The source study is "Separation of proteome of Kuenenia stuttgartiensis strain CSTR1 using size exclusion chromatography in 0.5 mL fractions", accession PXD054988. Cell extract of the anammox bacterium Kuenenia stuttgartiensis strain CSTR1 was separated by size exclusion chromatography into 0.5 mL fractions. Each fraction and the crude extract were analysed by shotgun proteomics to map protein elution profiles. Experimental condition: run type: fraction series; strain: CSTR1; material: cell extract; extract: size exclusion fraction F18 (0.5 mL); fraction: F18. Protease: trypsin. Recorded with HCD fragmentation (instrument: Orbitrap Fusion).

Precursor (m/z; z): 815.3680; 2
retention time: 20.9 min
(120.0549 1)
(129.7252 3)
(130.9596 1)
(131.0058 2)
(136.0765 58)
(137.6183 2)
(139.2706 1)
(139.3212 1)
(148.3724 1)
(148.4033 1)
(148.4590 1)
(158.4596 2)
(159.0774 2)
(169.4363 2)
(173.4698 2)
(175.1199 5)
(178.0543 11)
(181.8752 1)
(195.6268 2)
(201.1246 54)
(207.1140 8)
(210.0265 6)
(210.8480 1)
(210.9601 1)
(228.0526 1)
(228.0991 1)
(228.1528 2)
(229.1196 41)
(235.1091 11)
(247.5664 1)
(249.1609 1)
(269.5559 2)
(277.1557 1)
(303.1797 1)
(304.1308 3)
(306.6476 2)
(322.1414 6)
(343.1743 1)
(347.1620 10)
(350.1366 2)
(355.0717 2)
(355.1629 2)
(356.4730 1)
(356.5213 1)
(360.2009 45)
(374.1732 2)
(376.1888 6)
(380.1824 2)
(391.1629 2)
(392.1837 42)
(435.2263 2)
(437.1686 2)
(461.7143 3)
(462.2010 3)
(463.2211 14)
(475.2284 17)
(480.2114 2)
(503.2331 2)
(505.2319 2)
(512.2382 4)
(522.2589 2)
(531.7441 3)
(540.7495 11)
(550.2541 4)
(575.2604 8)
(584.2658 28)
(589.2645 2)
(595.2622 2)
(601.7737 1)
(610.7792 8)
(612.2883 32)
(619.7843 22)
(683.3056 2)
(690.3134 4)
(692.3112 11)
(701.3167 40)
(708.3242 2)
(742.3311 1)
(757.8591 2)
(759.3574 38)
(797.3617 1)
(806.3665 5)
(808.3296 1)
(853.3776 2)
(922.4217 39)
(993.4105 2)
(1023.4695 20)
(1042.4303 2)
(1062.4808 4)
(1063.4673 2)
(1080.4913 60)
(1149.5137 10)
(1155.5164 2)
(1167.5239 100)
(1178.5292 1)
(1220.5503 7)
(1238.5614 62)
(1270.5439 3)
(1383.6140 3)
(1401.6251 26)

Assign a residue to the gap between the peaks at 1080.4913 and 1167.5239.
The separation is 87.0326, consistent with serine (S) at residue mass 87.0320.

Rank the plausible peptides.
DIYASGTYFHDGGAR
Assignment confidence: high

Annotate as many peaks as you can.
- immonium Y, 136.0765
- AS internal, 159.0774
- y1, 175.1199
- a2, 201.1246
- YA-CO internal, 207.1140
- b2, 229.1196
- YA internal, 235.1091
- IY-CO internal, 249.1609
- IY internal, 277.1557
- y3, 303.1797
- YAS-H2O internal, 304.1308
- YAS internal, 322.1414
- y4-NH3, 343.1743
- y4, 360.2009
- b3-H2O, 374.1732
- y7^2, 380.1824
- b3, 392.1837
- a4, 435.2263
- y8^2, 461.7143
- b4, 463.2211
- y5, 475.2284
- y9-H2O^2, 503.2331
- y9^2, 512.2382
- a5, 522.2589
- y10-H2O^2, 531.7441
- y10^2, 540.7495
- b5, 550.2541
- y11-H2O^2, 575.2604
- y11^2, 584.2658
- b6-H2O, 589.2645
- y6-NH3, 595.2622
- y12-H2O^2, 610.7792
- y6, 612.2883
- y12^2, 619.7843
- b7-H2O, 690.3134
- y13-H2O^2, 692.3112
- y13^2, 701.3167
- b7, 708.3242
- y7-NH3, 742.3311
- y14^2, 757.8591
- y7, 759.3574
- precursor-H2O^2, 806.3665
- b8-H2O, 853.3776
- y8, 922.4217
- y9, 1023.4695
- y10-H2O, 1062.4808
- y10-NH3, 1063.4673
- y10, 1080.4913
- y11-H2O, 1149.5137
- b10, 1155.5164
- y11, 1167.5239
- y12-H2O, 1220.5503
- y12, 1238.5614
- b11, 1270.5439
- y13-H2O, 1383.6140
- y13, 1401.6251